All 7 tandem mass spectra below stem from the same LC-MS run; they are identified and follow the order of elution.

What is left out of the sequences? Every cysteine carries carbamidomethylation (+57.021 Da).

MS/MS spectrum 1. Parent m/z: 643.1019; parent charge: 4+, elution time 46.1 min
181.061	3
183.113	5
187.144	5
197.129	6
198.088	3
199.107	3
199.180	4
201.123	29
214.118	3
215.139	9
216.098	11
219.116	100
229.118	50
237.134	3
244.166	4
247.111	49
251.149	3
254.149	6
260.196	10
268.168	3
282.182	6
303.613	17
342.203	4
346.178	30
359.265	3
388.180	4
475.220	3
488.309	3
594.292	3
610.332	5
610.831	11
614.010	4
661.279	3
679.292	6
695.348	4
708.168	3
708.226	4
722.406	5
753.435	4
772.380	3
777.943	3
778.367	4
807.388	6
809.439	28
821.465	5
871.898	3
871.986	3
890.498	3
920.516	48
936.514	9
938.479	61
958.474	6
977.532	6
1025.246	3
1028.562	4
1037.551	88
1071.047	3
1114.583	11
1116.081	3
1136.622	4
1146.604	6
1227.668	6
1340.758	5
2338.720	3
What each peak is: {"753.44": "y6", "890.50": "y7 +H", "977.53": "y8 +S", "1114.58": "y9 +H", "1227.67": "y10 +L", "1340.76": "y11 +I", "777.94": "y13²⁺ +TI", "821.47": "y14²⁺ +S", "871.99": "y15²⁺ +T", "920.52": "y16²⁺ +P", "614.01": "y16³⁺", "229.12": "b2 +VE", "342.20": "b3 +I", "201.12": "a2", "388.18": "int. TASQ"}
Putative IDs: {"VEITASQPTSTIILHSHHLQISR isolated at M+1": "high, 85%"}

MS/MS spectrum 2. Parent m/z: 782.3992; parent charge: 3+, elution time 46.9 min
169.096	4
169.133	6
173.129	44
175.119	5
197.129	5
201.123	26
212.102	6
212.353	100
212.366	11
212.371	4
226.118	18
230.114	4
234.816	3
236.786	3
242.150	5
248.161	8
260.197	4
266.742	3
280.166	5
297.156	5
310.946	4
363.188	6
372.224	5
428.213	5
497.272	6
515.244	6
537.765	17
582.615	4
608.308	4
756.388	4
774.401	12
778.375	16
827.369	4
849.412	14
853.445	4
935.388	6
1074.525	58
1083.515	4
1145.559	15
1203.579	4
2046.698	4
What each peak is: {"248.16": "y2 +TK", "363.19": "y3 +D", "297.16": "y5²⁺ +MV", "778.38": "y7 +GQ", "849.41": "y8 +A", "1074.53": "y10 +PQ", "537.77": "y10²⁺", "1145.56": "y11 +A", "201.12": "b2 +TV", "774.40": "b8", "428.21": "b5-H2O", "515.24": "b6-H2O", "756.39": "b8-H2O", "853.45": "b9-H2O", "173.13": "a2", "169.10": "int. AP", "169.13": "int. PV-CO", "197.13": "int. PV", "212.10": "int. TQ-H2O", "226.12": "int. QP", "230.11": "int. TQ", "242.15": "int. IQ", "497.27": "int. PVTQA"}
Putative IDs: {"TVTSGSIQPVTQAPQAGQMVDTK isolated at M+1": "high, 90%"}

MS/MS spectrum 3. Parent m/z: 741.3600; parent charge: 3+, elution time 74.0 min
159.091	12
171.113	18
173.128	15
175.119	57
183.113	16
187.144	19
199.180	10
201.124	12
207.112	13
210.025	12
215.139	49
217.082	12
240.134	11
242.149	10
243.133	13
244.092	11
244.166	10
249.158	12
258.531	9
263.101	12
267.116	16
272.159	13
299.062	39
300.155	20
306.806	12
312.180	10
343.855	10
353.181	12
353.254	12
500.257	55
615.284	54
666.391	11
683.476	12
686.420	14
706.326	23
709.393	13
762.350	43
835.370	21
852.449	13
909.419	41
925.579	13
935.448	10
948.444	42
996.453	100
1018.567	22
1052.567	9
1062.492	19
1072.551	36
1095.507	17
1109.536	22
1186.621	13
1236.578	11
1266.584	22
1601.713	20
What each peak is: {"175.12": "y1 +R", "500.26": "y4 +HST", "615.28": "y5 +D", "762.35": "y6 +F", "909.42": "y7 +F", "996.45": "y8 +S", "1109.54": "y9 +L", "1601.71": "y13", "353.18": "b3-NH3", "948.44": "b8-NH3", "1095.51": "b9-NH3", "173.13": "int. LS-CO", "183.11": "int. LS-H2O", "201.12": "int. LS", "217.08": "int. SE", "242.15": "int. QI", "263.10": "int. FD"}
Putative IDs: {"QQILHSEEFLSFFDHSTR isolated at M+1": "high, 90%"}

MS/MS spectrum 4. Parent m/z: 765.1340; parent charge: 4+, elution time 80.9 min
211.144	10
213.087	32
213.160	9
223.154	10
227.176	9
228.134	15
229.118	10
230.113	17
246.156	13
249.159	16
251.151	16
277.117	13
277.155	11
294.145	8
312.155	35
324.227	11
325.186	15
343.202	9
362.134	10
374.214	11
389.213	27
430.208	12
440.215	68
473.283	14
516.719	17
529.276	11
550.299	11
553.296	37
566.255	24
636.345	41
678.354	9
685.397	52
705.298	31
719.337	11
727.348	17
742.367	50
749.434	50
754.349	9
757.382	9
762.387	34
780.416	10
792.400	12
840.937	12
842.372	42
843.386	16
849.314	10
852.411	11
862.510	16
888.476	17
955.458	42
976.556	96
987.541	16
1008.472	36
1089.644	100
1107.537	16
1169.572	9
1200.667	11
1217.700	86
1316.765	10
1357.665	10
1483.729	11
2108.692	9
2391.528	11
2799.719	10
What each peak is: {"246.16": "y2 +AR", "374.21": "y3 +Q", "473.28": "y4 +V", "636.35": "y5 +Y", "749.43": "y6 +L", "862.51": "y7 +L", "976.56": "y8 +N", "1089.64": "y9 +L", "1217.70": "y10 +Q", "1316.77": "y11 +V", "1200.67": "y10-NH3", "312.16": "int. DPV", "325.19": "int. PVQ", "440.22": "int. DPVQ"}
Putative IDs: {"[+42.0106]-KFFYSDQNVDSRDPVQLNLLYVQAR": "high, 90%"}

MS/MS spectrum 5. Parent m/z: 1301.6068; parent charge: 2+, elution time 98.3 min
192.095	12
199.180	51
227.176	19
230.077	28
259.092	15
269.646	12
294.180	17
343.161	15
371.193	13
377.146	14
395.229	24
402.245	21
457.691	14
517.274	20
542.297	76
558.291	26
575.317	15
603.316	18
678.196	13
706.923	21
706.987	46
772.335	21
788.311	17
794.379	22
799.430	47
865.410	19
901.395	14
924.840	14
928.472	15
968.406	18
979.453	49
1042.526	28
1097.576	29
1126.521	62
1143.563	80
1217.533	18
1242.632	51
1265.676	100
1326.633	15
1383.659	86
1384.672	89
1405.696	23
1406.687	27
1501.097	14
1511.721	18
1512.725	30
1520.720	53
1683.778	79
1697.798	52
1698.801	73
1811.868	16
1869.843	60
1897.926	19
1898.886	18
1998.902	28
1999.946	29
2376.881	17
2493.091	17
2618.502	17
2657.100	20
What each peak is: {"294.18": "y2 +FK", "395.23": "y3 +T", "542.30": "y4 +F", "799.43": "y7 +GTV", "928.47": "y8 +E", "1042.53": "y9 +N", "1143.56": "y10 +T", "1242.63": "y11 +V", "1405.70": "y12 +Y", "1520.72": "y13 +D", "1683.78": "y14 +Y", "1869.84": "y16 +GE", "1998.90": "y17 +E", "227.18": "b2 +LI", "603.32": "b5 +DNF", "1126.52": "y10-NH3", "901.40": "b8-NH3", "199.18": "a2", "575.32": "a5", "343.16": "int. IDN", "377.15": "int. DNF"}
Putative IDs: {"LIDNFEGEYDYVTNEGTVFTFK isolated at M+1": "high, 90%"}

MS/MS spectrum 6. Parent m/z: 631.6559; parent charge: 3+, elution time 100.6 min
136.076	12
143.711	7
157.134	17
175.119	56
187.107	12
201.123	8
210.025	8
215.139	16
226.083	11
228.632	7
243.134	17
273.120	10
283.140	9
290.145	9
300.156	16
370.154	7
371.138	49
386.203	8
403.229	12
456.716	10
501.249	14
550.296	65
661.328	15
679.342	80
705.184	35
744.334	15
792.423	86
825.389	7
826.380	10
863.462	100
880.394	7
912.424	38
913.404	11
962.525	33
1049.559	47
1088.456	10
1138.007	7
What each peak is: {"175.12": "y1 +R", "290.15": "y2 +D", "403.23": "y3 +L", "550.30": "y4 +F", "679.34": "y5 +E", "792.42": "y6 +L", "863.46": "y7 +A", "962.53": "y8 +V", "1049.56": "y9 +S", "501.25": "b4", "744.33": "b6 +EN", "273.12": "y2-NH3", "386.20": "y3-NH3", "661.33": "y5-H2O", "370.15": "b3-H2O", "371.14": "b3-NH3", "825.39": "b7-H2O", "826.38": "b7-NH3", "912.42": "b8-H2O", "913.40": "b8-NH3", "187.11": "int. VS", "215.14": "int. LE-CO", "243.13": "int. LE"}
Putative IDs: {"QMQLENVSVALEFLDR isolated at M+1": "high, 90%"}

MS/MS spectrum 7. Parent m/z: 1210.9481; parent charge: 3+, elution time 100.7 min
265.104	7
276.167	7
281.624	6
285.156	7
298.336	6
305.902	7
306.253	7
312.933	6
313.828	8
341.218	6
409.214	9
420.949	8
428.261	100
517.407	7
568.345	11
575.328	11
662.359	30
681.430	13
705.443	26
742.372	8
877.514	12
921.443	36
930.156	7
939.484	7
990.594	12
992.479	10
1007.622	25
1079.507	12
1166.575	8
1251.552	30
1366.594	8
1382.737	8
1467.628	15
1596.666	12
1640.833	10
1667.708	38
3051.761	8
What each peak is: {"428.26": "y4", "575.33": "y5 +F", "662.36": "y6 +S", "921.44": "y9 +GSD", "992.48": "y10 +A", "1079.51": "y11 +S", "1251.55": "y13 +GD", "1366.59": "y14 +D", "1467.63": "y15 +T", "1596.67": "y16 +E", "1667.71": "y17 +A", "341.22": "b3 +LLN", "568.35": "b5 +QV", "681.43": "b6 +L", "1007.62": "b9 +VNL", "877.51": "b8-NH3", "990.59": "b9-NH3"}
Putative IDs: {"LLNQVLVNLPTSISQQTIAETDGDSAGSDSFPVGR isolated at M+1": "high, 85%"}

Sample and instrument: The sample comes from Homo sapiens. The study tests a serum- and albumin-free culture approach for adipose-derived stem cells (ASCs) and uses it to assess how hypoxia changes the ASC proteome. ASCs from three donors were preconditioned for 24 h at 20 % or 1 % oxygen. Conditioned medium was split into a secretome (>30 kDa) and a peptidome (3–30 kDa) fraction, cell lysates gave the proteome, and each was measured in four biological replicates by label-free LC-MS/MS. Conditioned medium fractionated with 30 kDa and 3 kDa spin filters; cell lysate short SDS-PAGE and in-gel digestion; nanoUPLC C18 reversed phase coupled to a Q Exactive Plus, positive mode, top-12 HCD, label-free. Recorded for this sample: strain: primary adipose-derived stem cells; medium: StemPro E8 serum- and albumin-free medium; time: 24 h preconditioning; method: nanoUPLC C18 reversed phase, Q Exactive Plus, positive mode, label-free. Digestion was done with trypsin. Ion dissociation was performed by HCD.